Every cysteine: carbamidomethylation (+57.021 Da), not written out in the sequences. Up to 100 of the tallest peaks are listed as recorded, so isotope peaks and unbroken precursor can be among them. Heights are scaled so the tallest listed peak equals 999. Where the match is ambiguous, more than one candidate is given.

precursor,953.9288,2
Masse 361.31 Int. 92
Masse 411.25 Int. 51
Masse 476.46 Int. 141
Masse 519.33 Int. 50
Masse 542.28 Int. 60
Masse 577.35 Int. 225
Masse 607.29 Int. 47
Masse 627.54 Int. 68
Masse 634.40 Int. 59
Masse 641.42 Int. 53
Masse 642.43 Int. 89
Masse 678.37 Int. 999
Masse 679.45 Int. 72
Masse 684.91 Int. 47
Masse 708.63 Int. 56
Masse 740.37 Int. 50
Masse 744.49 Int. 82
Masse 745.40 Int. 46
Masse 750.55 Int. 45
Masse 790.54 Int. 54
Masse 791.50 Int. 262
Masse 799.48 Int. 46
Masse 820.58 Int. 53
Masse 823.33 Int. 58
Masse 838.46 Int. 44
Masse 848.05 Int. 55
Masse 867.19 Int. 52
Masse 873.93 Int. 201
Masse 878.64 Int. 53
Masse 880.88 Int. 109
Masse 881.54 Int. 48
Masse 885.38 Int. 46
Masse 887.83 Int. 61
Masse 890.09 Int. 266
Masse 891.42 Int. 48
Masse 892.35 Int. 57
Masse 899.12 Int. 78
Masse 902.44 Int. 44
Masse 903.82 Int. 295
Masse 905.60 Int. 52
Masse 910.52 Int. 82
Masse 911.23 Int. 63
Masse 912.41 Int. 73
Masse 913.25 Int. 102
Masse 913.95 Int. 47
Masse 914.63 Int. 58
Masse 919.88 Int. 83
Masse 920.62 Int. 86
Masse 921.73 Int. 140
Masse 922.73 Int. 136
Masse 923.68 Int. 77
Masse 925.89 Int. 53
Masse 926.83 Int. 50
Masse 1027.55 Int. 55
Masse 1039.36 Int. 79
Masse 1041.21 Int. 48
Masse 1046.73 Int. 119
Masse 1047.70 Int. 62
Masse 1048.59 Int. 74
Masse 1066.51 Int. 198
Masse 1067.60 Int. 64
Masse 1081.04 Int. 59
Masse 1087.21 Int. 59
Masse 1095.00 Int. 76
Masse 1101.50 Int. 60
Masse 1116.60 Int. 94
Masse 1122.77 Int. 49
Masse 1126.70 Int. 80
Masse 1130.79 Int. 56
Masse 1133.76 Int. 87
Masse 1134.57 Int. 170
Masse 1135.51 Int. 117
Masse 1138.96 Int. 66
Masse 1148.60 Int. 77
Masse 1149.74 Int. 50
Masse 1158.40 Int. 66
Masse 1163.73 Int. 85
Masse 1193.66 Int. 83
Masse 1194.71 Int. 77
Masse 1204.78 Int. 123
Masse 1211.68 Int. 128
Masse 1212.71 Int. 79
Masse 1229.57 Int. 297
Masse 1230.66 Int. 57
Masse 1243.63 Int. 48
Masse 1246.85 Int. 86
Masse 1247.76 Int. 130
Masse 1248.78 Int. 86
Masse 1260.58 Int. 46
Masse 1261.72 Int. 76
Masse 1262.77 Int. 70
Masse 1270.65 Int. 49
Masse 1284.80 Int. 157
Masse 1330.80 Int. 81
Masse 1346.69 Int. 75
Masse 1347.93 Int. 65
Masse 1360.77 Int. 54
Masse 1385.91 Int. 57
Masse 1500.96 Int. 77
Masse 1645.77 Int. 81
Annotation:
y3: 361.31
y4: 476.46
y5: 577.35
y6: 678.37
y6 13C: 679.45
y7: 791.50
b7-H2O: 823.33
y14 2+: 890.09
y8-H2O: 920.62
y9-H2O: 1048.59
y9: 1066.51
y9 13C: 1067.60
b9: 1116.60
b10: 1229.57
b10 13C: 1230.66
y10: 1284.80
b14: 1645.77
Best hit: GAYDDTW[Dioxidation]QFITTDVSR (prob. 90%)
Mods: dioxidation on W7
Monoisotopic mass: 1905.8381 Da
Error: +2.6 ppm
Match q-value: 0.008
From protein: Lipoprotein (MXAN_6574, Q1CY27)
Location: 439-454
Observed mass: 1905.843 Da

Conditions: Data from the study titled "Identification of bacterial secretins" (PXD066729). Conditions of this sample: organism: Myxococcus xanthus; strain: DK1622; material: cell envelope. Proteins were cut into peptides with trypsin. These are CID spectra acquired on LTQ Orbitrap Elite. Expect fragment mass errors of up to 0.5 m/z.